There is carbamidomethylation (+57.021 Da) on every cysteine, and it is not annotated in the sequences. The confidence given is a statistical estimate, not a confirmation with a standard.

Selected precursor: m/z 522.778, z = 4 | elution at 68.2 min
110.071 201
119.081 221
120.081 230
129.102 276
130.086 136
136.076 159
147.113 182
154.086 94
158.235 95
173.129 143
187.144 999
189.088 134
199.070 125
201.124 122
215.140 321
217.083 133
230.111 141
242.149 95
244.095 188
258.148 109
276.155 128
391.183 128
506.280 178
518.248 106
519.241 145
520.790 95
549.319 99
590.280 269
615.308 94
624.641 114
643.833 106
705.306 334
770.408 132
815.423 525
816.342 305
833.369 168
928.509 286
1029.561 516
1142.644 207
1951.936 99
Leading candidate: TITVTRLEDLLQDAQDEK
How sure: 0.99
Modified residues: none
Theoretical neutral mass: 2087.0746 Da
Explained intensity: 61%
Backbone bonds with an ion: 10 of 17
What each peak is:
y1-H2O 129.102
y1-NH3 130.086
y1 147.113
internal TV-CO 173.129
a2 187.144
internal TV 201.124
b2 215.140
internal LQ 242.149
internal QD 244.095
y2-H2O 258.148
y2 276.155
y3 391.183
b9-H2O++ 506.280
y4 519.241
y5 590.280
y6 705.306
y7-NH3 816.342
y7 833.369
b9 1029.561
b10 1142.644

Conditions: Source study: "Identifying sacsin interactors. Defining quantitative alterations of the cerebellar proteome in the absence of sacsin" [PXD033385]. The study covers Homo sapiens and Mus musculus. The sample: strain: C57BL/6; material: cerebellum; genotype: wild type; extract: whole tissue lysate (8 M urea); method: Orbitrap Exploris 480. Cleavage enzyme: trypsin. Fragmented by HCD.